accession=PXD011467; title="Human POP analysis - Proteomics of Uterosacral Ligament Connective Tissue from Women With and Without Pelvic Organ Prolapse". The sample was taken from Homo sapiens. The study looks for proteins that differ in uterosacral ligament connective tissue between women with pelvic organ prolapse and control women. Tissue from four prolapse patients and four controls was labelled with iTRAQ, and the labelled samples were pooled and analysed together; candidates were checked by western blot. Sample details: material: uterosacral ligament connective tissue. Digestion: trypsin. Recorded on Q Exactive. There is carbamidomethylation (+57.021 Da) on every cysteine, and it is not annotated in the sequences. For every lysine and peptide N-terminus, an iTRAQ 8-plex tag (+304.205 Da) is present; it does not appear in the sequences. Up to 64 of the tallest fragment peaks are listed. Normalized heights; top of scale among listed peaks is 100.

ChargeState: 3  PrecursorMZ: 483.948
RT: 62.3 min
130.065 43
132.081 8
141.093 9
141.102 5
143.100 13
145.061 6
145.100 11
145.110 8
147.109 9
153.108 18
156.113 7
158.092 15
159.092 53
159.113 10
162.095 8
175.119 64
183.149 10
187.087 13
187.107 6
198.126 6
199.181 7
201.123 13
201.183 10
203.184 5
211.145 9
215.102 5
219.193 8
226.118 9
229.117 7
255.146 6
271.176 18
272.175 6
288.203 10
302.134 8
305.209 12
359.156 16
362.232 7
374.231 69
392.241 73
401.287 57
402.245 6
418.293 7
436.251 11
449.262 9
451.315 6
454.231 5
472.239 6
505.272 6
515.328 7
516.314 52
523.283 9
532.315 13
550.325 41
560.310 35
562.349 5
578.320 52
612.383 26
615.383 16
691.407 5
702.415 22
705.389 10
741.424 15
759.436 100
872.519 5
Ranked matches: {"SWIGSVDILR": 0.99}
Chemical formula: C59[13C]7H108N17[15N]O18
Intensity explained: 61%
Protein: Protein-glutamine gamma-glutamyltransferase 2 (TGM2, P21980)
Residues: 253-262
Organism: Homo sapiens
Termini: one end was not made by the enzyme
Annotated peaks: 759.44 y(7); 392.24 b(1); 175.12 y(1); 401.29 y(3); 159.09 imm. W; 516.31 y(4); 578.32 b(2); 550.33 a(2); 560.31 b(2)-18; 702.42 y(6); 271.18 y(2)-17; 615.38 y(5); 359.16 internal GSVD; 741.42 y(7)-18; 158.09 y(1)-17; 201.12 internal DI-28; 288.20 y(2); 159.11 internal SV-28; 302.13 internal SVD; 229.12 internal DI; 187.11 internal SV; 145.06 internal GS; 215.10 internal VD; 691.41 b(3); 872.52 y(8)